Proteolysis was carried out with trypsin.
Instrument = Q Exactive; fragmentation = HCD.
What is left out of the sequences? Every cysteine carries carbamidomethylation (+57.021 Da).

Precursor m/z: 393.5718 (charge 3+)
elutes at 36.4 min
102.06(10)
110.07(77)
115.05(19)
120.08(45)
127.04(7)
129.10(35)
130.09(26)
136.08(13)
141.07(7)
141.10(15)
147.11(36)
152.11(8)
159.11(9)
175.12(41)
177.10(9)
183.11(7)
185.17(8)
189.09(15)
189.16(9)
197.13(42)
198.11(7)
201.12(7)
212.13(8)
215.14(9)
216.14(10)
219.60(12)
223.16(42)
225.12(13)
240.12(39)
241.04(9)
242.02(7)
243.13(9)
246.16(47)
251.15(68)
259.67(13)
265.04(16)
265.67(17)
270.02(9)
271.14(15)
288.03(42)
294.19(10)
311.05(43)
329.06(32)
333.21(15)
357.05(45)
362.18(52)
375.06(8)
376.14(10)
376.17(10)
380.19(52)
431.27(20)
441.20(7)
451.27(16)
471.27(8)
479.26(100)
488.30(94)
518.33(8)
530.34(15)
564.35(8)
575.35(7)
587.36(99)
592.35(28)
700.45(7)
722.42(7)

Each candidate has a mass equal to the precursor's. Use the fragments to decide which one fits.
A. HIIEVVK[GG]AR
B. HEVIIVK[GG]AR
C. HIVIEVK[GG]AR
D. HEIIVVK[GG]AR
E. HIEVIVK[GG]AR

Best fit: E

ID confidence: 0.99
Ion assignments: b4 (479.26) | y4 (587.36) | y3 (488.30) | Imm-H (110.07) | b2 (251.15) | b3 (380.19) | b3-H2O (362.18) | y2 (246.16) | a2 (223.16) | y1 (175.12) | b5 (592.35) | a4 (451.27) | IE-H2O internal (225.12) | Imm-E (102.06) | y4++ (294.19) | IE internal (243.13) | IE-CO internal (215.14) | a5 (564.35) | y3-NH3 (471.27) | y5 (700.45)